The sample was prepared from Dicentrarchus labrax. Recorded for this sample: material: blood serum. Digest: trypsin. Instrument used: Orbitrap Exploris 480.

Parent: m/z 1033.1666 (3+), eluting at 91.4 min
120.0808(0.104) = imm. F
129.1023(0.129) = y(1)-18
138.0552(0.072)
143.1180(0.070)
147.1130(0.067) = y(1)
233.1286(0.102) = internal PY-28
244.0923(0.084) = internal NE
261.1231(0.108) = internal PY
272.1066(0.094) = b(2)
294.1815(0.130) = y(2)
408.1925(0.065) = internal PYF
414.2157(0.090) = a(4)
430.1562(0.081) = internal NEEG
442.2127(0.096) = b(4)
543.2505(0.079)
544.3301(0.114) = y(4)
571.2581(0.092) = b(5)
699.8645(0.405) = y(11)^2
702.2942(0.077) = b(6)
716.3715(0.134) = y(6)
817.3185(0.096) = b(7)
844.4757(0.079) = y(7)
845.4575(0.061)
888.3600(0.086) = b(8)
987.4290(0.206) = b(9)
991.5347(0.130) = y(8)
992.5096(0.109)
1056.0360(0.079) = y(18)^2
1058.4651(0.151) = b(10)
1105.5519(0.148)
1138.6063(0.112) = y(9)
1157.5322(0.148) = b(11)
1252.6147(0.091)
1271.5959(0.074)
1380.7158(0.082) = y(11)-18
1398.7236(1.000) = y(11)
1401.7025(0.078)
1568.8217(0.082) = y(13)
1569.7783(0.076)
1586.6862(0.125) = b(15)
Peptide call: C(+39.99)KGLEMDAVAVNEEGIPYFFKGDHLFK
How sure: moderate, 70%
Precursor neutral mass: 3096.478 Da